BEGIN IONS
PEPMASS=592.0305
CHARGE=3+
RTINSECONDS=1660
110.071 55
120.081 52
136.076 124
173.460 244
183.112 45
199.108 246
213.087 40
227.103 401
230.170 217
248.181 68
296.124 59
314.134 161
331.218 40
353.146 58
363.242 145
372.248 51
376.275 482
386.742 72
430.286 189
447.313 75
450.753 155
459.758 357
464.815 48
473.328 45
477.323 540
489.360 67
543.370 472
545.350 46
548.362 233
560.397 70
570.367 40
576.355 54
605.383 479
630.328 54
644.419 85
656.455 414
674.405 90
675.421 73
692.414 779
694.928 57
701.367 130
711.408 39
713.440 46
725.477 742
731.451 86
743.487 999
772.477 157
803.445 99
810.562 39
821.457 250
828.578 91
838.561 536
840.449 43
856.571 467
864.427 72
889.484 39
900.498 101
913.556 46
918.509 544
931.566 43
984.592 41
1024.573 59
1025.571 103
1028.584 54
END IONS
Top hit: (tmt)-TVLISLPESGATK(tmt) - very high
Formula: C74[13C]8H142N16[15N]2O24; Calculated mass: 1773.0653 Da; Mass error: +2.4 ppm; Share of listed intensity explained: 77%; Cleavages seen: 12 of 12; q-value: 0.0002; Source protein: Dynein axonemal heavy chain 8 (DNAH8, Q96JB1); Residues the ladder does not order: none
Fragment annotation: 199.108 internal-PE-CO, 227.103 internal-PE, 230.170 cleaved tag, 296.124 internal-PES-H2O, 314.134 internal-PES, 331.218 b1, 376.275 y1, 430.286 b2, 450.753 y7-H2O++, 459.758 y7++, 477.323 y2, 543.370 b3, 548.362 y3, 605.383 y4, 656.455 b4, 674.405 y5-H2O, 692.414 y5, 725.477 b5-H2O, 743.487 b5, 803.445 y6-H2O, 821.457 y6, 828.578 a6, 838.561 b6-H2O, 856.571 b6, 900.498 y7-H2O, 918.509 y7
Another precursor seems to contribute: (tmt)-DVDAAYLNK(tmt)VELEAK(tmt) (4+), giving 447.313 y2, 576.355 y3, 630.328 b4, 701.367 b5, 864.427 b6

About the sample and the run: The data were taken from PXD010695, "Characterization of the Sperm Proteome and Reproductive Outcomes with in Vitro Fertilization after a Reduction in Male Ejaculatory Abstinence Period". Material from Homo sapiens was analysed. Conditions of this sample: material: sperm from semen; clinical group: normal. Proteins were cut into peptides with trypsin. Spectra were acquired by HCD fragmentation; the instrument was Orbitrap Fusion.